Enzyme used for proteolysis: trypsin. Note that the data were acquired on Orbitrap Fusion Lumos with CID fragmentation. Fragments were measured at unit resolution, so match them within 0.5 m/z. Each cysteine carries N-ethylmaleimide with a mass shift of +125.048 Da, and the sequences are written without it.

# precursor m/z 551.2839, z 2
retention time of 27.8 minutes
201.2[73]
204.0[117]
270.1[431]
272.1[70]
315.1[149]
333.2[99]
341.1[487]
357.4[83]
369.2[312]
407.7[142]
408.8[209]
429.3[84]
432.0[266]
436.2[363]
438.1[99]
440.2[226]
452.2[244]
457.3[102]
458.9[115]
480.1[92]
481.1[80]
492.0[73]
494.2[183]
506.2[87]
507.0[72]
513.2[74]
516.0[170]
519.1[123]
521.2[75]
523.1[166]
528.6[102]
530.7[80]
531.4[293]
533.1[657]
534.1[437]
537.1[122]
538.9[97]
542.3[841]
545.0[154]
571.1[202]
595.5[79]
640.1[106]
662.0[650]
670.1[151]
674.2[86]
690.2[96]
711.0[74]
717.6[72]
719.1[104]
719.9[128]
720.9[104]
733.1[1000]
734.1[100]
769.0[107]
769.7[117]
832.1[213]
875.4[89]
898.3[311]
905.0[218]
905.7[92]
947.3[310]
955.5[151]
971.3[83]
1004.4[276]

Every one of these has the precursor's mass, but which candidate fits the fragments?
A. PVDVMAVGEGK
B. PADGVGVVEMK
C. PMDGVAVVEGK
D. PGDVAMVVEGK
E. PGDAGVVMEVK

Option D, PGDVAMVVEGK. Matched b and y ions by option: 8 for A, 6 for B, 10 for C, 17 for D and 7 for E.

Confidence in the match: 99%
Labelled peaks: y7 733.1, prec-H2O++ 542.3, y6 662.0, a4 341.1, b3 270.1, b4 369.2, b9 898.3, y9 947.3, y10 1004.4, y4 432.0, b5 440.2, y8 832.1, b6 571.1, b10 955.5, b7 670.1, y3-H2O 315.1, y2 204.0, y7 iso1 734.1, y3 333.2, y5-H2O 513.2